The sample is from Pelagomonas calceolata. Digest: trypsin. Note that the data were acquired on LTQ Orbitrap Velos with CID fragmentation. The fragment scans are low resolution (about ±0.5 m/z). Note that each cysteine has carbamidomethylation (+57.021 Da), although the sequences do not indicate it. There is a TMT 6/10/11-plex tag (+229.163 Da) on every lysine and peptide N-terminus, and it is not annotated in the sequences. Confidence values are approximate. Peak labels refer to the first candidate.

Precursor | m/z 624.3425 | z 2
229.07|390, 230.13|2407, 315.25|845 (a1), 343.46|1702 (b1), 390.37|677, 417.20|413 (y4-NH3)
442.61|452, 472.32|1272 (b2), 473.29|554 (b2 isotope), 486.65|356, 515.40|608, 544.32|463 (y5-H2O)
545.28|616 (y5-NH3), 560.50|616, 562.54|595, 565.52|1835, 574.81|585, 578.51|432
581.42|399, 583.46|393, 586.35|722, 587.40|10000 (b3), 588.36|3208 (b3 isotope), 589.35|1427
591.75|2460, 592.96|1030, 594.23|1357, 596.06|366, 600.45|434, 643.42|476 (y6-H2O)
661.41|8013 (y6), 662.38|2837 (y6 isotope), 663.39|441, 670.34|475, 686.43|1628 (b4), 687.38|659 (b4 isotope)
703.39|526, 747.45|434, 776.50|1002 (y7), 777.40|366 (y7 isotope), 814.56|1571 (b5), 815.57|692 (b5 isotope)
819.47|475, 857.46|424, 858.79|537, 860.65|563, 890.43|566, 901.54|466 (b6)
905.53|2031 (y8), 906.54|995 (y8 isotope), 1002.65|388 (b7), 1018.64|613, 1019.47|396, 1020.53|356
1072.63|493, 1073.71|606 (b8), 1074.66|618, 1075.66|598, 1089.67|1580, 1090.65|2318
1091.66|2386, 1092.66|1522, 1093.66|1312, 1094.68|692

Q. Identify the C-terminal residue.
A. Arginine, written R.

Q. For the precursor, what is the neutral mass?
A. Result 1246.670 Da; calc: (m/z − 1.00728) × 2.

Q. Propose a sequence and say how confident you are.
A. IEDVQSTAR (prob. 99%)

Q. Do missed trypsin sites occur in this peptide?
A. It has none.

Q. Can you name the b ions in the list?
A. b1, b2, b3, b4, b5, b6, b7 and b8.

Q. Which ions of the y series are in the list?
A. y6, y7 and y8.